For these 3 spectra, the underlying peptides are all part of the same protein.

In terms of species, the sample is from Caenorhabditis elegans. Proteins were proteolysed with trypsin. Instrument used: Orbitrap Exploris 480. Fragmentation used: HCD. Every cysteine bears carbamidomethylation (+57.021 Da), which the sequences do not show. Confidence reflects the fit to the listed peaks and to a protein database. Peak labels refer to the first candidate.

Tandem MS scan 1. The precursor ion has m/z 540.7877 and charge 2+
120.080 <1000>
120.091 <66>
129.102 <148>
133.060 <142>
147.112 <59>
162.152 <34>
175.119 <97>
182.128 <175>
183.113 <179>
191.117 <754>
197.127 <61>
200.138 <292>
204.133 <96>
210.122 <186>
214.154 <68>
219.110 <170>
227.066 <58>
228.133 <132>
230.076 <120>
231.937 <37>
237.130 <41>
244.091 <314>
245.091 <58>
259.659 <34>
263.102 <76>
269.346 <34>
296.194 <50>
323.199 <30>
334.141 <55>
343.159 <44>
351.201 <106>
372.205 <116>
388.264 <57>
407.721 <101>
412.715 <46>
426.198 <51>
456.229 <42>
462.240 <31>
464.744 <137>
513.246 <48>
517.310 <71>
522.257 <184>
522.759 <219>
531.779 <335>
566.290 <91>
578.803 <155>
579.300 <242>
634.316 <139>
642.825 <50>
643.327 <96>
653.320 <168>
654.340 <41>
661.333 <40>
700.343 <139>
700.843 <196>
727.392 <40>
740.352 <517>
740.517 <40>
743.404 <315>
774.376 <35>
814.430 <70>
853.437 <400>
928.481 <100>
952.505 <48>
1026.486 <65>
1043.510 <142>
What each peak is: y1 = 147.112, y2 = 204.133, y3 = 351.201, y5 = 566.290, y6 = 653.320, y7 = 740.352, y8 = 853.437, y9 = 952.505, b2 = 228.133, y1-H2O = 129.102, b2-H2O = 210.122, a2 = 200.138, parent-H2O++ = 531.779, imm. F = 120.080
Call: QVISSSQFGK (secure, 99%)

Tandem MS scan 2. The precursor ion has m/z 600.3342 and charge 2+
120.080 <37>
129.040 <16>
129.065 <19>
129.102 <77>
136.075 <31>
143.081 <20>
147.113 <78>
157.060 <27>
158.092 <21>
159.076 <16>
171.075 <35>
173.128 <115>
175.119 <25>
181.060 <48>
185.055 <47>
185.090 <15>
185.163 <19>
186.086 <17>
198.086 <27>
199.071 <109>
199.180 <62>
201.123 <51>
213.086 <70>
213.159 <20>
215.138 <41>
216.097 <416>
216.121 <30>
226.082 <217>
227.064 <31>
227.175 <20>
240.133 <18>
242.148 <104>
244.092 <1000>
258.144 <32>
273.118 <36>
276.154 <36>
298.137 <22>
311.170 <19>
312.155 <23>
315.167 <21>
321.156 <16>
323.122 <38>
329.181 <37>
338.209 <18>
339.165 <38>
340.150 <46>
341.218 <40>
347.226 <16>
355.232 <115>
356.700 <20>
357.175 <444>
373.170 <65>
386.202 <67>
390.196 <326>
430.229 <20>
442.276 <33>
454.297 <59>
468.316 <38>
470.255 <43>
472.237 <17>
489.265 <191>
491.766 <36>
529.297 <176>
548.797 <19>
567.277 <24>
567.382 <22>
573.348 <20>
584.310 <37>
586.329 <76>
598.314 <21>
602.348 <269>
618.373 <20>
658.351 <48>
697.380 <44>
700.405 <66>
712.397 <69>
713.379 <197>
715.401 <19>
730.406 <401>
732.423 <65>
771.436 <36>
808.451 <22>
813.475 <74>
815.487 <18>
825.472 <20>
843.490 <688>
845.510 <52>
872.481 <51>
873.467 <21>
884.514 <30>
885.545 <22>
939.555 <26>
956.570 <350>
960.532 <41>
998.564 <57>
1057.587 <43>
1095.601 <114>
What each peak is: y1 = 147.113, y2 = 276.154, y3 = 390.196, y4 = 489.265, y5 = 602.348, y6 = 730.406, y7 = 843.490, y8 = 956.570, b2 = 244.092, b3 = 357.175, b4 = 470.255, b5 = 598.314, y1-H2O = 129.102, y2-H2O = 258.144, y3-NH3 = 373.170, y4-NH3 = 472.237, y6-H2O = 712.397, y6-NH3 = 713.379, y6-H2O++ = 356.700, y7-H2O = 825.472, y8-NH3 = 939.555, b2-H2O = 226.082, b2-NH3 = 227.064, b3-H2O = 339.165, b3-NH3 = 340.150, a2 = 216.097, a3 = 329.181, int LV-CO = 185.163, int II-CO = 199.180, int LV = 213.159, int II = 227.175, int IQ = 242.148, int QLV = 341.218, int IIQ = 355.232, int IQLV = 454.297, int IIQL = 468.316
Call: NEIIQLVNEK (secure, 99%)

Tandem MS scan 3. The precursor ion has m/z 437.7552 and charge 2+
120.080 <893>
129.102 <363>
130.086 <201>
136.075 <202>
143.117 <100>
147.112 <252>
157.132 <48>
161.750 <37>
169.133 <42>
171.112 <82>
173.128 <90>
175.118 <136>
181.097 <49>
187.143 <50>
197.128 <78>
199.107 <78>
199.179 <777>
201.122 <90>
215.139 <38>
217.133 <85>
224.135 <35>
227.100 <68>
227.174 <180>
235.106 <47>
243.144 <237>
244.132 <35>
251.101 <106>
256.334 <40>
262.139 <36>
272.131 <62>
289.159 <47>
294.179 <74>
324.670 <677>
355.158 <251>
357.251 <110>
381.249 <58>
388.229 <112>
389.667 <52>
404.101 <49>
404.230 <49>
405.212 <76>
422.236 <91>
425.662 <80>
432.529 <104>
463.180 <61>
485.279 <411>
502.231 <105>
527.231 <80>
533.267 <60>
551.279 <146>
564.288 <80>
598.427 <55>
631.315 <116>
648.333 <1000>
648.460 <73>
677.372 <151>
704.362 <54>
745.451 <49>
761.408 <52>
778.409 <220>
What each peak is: y1 = 147.112, y2 = 294.179, y3 = 422.236, y4 = 551.279, y5 = 648.333, y5++ = 324.670, y6 = 761.408, b2 = 227.174, y1-H2O = 129.102, y1-NH3 = 130.086, y3-H2O = 404.230, y3-NH3 = 405.212, y4-H2O = 533.267, a2 = 199.179, int PE-CO = 199.107, int PE = 227.100, int PEQ = 355.158, int PEQF = 502.231, imm. F = 120.080
Call: LLPEQFK (secure, 99%)

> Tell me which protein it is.
Histone-lysine N-methyltransferase met-2 (met-2, P34544).

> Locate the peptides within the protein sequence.
LLPEQFK (162-168), NEIIQLVNEK (378-387), QVISSSQFGK (523-532).

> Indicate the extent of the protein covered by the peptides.
Together they cover 27 out of 1304 residues (2%).